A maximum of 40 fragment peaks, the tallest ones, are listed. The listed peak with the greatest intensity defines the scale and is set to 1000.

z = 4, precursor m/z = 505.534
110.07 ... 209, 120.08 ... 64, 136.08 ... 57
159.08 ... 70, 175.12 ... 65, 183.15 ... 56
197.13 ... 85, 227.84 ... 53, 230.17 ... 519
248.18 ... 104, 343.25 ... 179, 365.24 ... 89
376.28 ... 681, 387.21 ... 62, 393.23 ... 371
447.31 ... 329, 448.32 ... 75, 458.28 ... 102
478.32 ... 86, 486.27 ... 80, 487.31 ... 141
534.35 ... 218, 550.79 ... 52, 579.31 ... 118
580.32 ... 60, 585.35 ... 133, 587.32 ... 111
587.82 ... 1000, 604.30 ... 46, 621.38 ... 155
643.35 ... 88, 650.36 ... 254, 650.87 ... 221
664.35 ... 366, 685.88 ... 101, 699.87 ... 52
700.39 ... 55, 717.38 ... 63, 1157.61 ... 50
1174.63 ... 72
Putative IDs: {"[+229.1629]-LDELRDEGK[+42.0106]ASSAK[+229.1629]": 0.90}
Chemical formula: C80[13C]8H149N21[15N]2O30
Share of listed intensity explained: 45%
Bonds covered: 11 of 13
Source protein: Albumin (ALB, P02768)
Location: 206-219
Order taken from the database: L4-D6
Fragment assignments:
110.07 ... 209 = none, 120.08 ... 64 = none, 136.08 ... 57 = none
159.08 ... 70 = none, 175.12 ... 65 = none, 183.15 ... 56 = none
197.13 ... 85 = none, 227.84 ... 53 = none, 230.17 ... 519 = intact tag
248.18 ... 104 = none, 343.25 ... 179 = b1, 365.24 ... 89 = none
376.28 ... 681 = y1, 387.21 ... 62 = none, 393.23 ... 371 = none
447.31 ... 329 = y2, 448.32 ... 75 = none, 458.28 ... 102 = b2
478.32 ... 86 = none, 486.27 ... 80 = b6 2+, 487.31 ... 141 = none
534.35 ... 218 = y3, 550.79 ... 52 = b7 2+, 579.31 ... 118 = b8 2+
580.32 ... 60 = none, 585.35 ... 133 = none, 587.32 ... 111 = b3
587.82 ... 1000 = none, 604.30 ... 46 = none, 621.38 ... 155 = y4
643.35 ... 88 = none, 650.36 ... 254 = none, 650.87 ... 221 = none
664.35 ... 366 = b9 2+, 685.88 ... 101 = none, 699.87 ... 52 = b10 2+
700.39 ... 55 = none, 717.38 ... 63 = none, 1157.61 ... 50 = b8
1174.63 ... 72 = none

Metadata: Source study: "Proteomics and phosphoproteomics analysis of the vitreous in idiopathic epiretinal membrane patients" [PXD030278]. Sample source (organism): Homo sapiens. Sample conditions: material: vitreous humor. The proteins had been digested by trypsin. MS/MS on Orbitrap Exploris 480, fragmentation by HCD.